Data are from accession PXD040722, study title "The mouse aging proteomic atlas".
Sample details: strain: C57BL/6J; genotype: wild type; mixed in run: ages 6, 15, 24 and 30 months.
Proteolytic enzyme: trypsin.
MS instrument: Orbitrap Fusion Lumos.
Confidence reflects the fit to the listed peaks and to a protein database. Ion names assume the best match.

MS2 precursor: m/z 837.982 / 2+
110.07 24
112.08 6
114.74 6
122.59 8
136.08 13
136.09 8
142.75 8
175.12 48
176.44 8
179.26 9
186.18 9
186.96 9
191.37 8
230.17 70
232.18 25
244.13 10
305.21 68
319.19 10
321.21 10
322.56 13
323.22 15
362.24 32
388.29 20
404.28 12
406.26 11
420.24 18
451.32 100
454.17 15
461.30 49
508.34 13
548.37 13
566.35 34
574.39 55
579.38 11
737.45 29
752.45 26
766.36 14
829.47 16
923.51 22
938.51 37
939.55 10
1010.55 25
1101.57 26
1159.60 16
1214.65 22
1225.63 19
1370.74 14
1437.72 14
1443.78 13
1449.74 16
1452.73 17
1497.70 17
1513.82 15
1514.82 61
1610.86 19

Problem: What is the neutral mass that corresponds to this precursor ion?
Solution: It is 1673.949 Da, since (m/z − 1.00728) × 2 gives that value.

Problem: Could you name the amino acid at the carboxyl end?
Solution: K = lysine.

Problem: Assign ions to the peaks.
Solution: y(1) = 451.32 | y(2) = 566.35 | y(4) = 752.45 | y(6) = 938.51 | y(7) = 1101.57 | y(8) = 1214.65 | b(1) = 362.24 | b(2) = 461.30 | b(3) = 574.39 | b(4) = 737.45 | b(6) = 923.51 | b(7) = 1010.55 | parent-17^2 = 829.47 | Y immonium = 136.08 | cleaved tag = 305.21

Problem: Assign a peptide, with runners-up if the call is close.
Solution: [TMTpro]-GVLYGESVDK[TMTpro]
Probability: 0.99